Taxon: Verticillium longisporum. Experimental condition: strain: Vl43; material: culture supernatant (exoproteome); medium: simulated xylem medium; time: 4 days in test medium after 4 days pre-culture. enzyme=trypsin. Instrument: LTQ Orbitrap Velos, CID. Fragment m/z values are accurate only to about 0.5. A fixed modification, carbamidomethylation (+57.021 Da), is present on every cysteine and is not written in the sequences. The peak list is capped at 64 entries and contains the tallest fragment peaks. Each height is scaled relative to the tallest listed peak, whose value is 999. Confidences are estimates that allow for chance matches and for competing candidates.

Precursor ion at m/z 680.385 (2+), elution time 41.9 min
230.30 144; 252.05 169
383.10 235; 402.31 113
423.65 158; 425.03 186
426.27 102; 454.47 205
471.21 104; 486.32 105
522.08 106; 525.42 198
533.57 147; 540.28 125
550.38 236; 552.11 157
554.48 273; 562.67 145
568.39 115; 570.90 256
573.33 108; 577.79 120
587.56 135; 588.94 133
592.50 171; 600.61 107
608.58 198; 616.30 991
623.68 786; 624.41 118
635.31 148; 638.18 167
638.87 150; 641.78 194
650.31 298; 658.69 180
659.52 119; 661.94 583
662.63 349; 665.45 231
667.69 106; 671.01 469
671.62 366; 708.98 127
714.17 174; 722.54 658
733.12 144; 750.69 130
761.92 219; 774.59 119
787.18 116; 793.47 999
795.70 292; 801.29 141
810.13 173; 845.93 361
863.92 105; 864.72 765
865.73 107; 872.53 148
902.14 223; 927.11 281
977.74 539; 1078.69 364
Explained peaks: 550.38 [y4], 665.45 [y5], 722.54 [y6], 793.47 [y7], 864.72 [y8], 977.74 [y9], 1078.69 [y10], 671.01 [precursor-18^2], 865.73 [y8 iso1]
Assignment: IPATLAAGDYVLR [confident]
PTMs: none | Monoisotopic mass: 1358.7558 Da | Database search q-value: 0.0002